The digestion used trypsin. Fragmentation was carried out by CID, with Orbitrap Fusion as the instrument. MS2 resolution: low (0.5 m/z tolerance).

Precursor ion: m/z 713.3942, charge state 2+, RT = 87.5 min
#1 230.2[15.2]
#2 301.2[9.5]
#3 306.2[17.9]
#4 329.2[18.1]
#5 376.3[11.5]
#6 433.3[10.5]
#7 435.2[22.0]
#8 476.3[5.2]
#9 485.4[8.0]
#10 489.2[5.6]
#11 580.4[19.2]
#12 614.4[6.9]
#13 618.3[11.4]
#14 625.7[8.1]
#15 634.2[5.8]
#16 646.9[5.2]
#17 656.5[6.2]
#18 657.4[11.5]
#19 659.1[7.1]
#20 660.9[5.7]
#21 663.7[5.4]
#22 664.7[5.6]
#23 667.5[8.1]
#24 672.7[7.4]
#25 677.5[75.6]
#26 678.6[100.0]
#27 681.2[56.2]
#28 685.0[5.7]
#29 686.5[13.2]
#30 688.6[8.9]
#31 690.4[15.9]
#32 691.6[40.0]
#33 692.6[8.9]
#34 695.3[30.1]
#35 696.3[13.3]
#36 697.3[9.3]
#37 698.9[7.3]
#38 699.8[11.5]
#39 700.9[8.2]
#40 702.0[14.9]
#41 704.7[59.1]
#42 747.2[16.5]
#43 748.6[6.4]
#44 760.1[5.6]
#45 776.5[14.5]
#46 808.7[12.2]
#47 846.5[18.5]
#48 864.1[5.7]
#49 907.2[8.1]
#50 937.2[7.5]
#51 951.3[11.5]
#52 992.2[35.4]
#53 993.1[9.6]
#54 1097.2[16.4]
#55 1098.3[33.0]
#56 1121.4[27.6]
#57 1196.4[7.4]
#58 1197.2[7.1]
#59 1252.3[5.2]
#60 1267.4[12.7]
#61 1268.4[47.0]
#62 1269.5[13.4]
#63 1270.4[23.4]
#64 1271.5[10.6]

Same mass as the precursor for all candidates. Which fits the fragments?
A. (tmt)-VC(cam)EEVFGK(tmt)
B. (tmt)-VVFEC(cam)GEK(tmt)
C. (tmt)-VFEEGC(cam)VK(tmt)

A fits best. Ion matches (b and y): 12 for A, 5 for B and 6 for C.

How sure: very high
Labelled peaks: 704.7 = precursor-H2O++ | 580.4 = y3 | 846.5 = b5 | 329.2 = b1 | 747.2 = b4 | 808.7 = y5 | 376.3 = y1 | 618.3 = b3 | 433.3 = y2 | 301.2 = a1 | 489.2 = b2